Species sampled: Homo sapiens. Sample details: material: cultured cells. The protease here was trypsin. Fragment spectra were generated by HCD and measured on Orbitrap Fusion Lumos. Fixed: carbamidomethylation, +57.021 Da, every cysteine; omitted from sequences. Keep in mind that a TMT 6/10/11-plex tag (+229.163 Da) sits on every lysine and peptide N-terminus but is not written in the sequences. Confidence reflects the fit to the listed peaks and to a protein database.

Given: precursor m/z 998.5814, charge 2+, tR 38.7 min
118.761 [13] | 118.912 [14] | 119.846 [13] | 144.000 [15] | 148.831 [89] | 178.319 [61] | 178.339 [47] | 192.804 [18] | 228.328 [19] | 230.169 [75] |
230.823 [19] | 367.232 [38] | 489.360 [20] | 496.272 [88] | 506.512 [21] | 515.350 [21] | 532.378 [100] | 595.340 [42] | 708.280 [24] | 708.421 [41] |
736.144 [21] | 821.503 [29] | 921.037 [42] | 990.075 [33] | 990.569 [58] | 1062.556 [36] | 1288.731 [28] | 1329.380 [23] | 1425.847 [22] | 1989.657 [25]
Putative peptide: HEVLLISAEQDKR
Probability: 99%
Mods: only the fixed ones
Precursor mass error: -1.8 ppm
Share of listed intensity explained: 54%
Bond coverage: 7 of 12
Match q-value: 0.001
Protein's organism: Homo sapiens
Neutral mass: 1995.148 Da
Order taken from the database: S7-D11, K12-R13
Ions assigned: intact tag at 230.169, b1 at 367.232, b2 at 496.272, y2-NH3 at 515.350, y2 at 532.378, b3 at 595.340, b4 at 708.421, b5 at 821.503, prec-NH3++ at 990.075, prec-NH3++ isotope at 990.569, y7 at 1062.556, y9 at 1288.731